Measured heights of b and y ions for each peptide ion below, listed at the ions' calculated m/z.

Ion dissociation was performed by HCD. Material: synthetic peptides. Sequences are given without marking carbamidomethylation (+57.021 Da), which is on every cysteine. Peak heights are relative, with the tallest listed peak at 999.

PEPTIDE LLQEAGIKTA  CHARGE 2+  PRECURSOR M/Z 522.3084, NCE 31
191.103 | 524 = y(2)
227.175 | 624 = b(2)
280.674 | 64 = y(6) 2+
319.198 | 999 = y(3)
355.234 | 284 = b(3)
409.224 | 164 = y(8) 2+
432.282 | 126 = y(4)
465.766 | 63 = y(9) 2+
484.277 | 140 = b(4)
489.303 | 411 = y(5)
560.340 | 640 = y(6)
612.335 | 155 = b(6)
689.383 | 756 = y(7)
725.419 | 52 = b(7)
817.441 | 984 = y(8)
930.525 | 316 = y(9)

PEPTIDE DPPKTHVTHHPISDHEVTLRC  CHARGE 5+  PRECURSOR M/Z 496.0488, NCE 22
179.048 | 121 = y(1)
213.087 | 92 = b(2)
275.144 | 30 = y(4) 2+
324.679 | 23 = y(5) 2+
335.150 | 37 = y(2)
442.887 | 431 = y(11) 3+
448.234 | 99 = y(3)
457.729 | 31 = y(7) 2+
483.253 | 165 = b(13) 3+
507.262 | 38 = b(9) 2+
549.281 | 306 = y(4)
558.759 | 48 = y(9) 2+
567.281 | 999 = b(15) 3+
567.942 | 96 = y(14) 3+
575.791 | 110 = b(10) 2+
600.965 | 51 = y(15) 3+
610.296 | 66 = b(16) 3+
643.318 | 38 = b(17) 3+
648.350 | 131 = y(5)
663.827 | 173 = y(11) 2+
680.334 | 35 = y(17) 3+

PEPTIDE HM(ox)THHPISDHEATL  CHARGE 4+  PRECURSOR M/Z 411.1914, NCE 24
132.102 | 251 = y(1)
233.150 | 30 = y(2)
285.102 | 18 = b(2)
330.637 | 183 = b(5) 2+
403.845 | 158 = b(10) 3+
435.706 | 10 = b(7) 2+
446.860 | 728 = b(11) 3+
470.539 | 999 = b(12) 3+
504.221 | 402 = b(13) 3+
523.208 | 112 = b(4)
536.735 | 81 = b(9) 2+
605.265 | 137 = b(10) 2+
660.267 | 103 = b(5)
669.786 | 30 = b(11) 2+
705.304 | 40 = b(12) 2+
1072.463 | 11 = b(9)

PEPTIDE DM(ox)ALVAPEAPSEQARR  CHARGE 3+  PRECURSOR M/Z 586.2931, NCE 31
175.119 | 108 = y(1)
263.070 | 462 = b(2)
334.107 | 541 = b(3)
422.225 | 34 = y(7) 2+
447.191 | 99 = b(4)
457.744 | 250 = y(8) 2+
522.265 | 29 = y(9) 2+
570.791 | 713 = y(10) 2+
606.310 | 783 = y(11) 2+
655.844 | 999 = y(12) 2+
712.386 | 598 = y(13) 2+
747.905 | 779 = y(14) 2+
843.443 | 32 = y(7)

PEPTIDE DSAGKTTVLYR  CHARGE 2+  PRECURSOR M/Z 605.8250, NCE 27
175.119 | 112 = y(1)
203.066 | 100 = b(2)
274.103 | 44 = b(3)
331.125 | 111 = b(4)
338.182 | 78 = y(2)
440.766 | 121 = y(7) 2+
451.266 | 149 = y(3)
459.220 | 72 = b(5)
469.277 | 302 = y(8) 2+
504.795 | 484 = y(9) 2+
548.311 | 689 = y(10) 2+
550.335 | 117 = y(4)
560.267 | 108 = b(6)
651.382 | 351 = y(5)
661.315 | 29 = b(7)
752.430 | 999 = y(6)
760.384 | 40 = b(8)
873.468 | 33 = b(9)
880.525 | 124 = y(7)
937.547 | 287 = y(8)
1008.584 | 60 = y(9)
1036.531 | 23 = b(10)

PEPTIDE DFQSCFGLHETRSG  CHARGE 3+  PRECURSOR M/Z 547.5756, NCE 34
163.071 | 174 = y(2)
263.103 | 417 = b(2)
319.172 | 151 = y(3)
343.664 | 365 = y(6) 2+
400.206 | 147 = y(7) 2+
420.220 | 449 = y(4)
428.717 | 321 = y(8) 2+
502.251 | 523 = y(9) 2+
549.263 | 569 = y(5)
582.267 | 255 = y(10) 2+
625.783 | 999 = y(11) 2+
686.322 | 927 = y(6)
689.812 | 133 = y(12) 2+
856.427 | 515 = y(8)
1003.496 | 308 = y(9)

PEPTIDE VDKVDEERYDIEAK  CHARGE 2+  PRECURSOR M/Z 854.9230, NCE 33
147.113 | 429 = y(1)
218.150 | 842 = y(2)
343.198 | 224 = b(3)
347.193 | 248 = y(3)
442.266 | 344 = b(4)
460.277 | 437 = y(4)
557.293 | 166 = b(5)
625.288 | 206 = b(10) 2+
683.828 | 96 = y(11) 2+
746.352 | 240 = b(12) 2+
747.875 | 999 = y(12) 2+
781.870 | 184 = b(13) 2+
805.389 | 279 = y(13) 2+
894.468 | 125 = y(7)
1023.511 | 210 = y(8)
1152.553 | 224 = y(9)
1249.570 | 728 = b(10)
1267.580 | 637 = y(10)
1362.654 | 170 = b(11)
1366.649 | 347 = y(11)
1491.696 | 516 = b(12)
1562.733 | 205 = b(13)

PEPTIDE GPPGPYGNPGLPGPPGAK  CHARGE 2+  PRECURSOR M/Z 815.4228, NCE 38
147.113 | 26 = y(1)
155.081 | 386 = b(2)
218.150 | 19 = y(2)
252.134 | 118 = b(3)
275.171 | 26 = y(3)
309.156 | 86 = b(4)
372.224 | 139 = y(4)
406.208 | 50 = b(5)
445.758 | 4 = y(10) 2+
469.277 | 460 = y(5)
526.298 | 129 = y(6)
623.351 | 999 = y(7)
626.293 | 34 = b(7)
661.349 | 6 = y(14) 2+
736.435 | 52 = y(8)
738.386 | 19 = y(16) 2+
740.336 | 59 = b(8)
786.912 | 44 = y(17) 2+
793.457 | 29 = y(9)
837.389 | 31 = b(9)
890.509 | 349 = y(10)
894.410 | 28 = b(10)
1004.552 | 24 = y(11)
1007.495 | 57 = b(11)
1061.574 | 39 = y(12)
1104.547 | 19 = b(12)
1161.569 | 18 = b(13)
1224.637 | 15 = y(13)
1321.690 | 32 = y(14)
1378.711 | 35 = y(15)
1475.764 | 86 = y(16)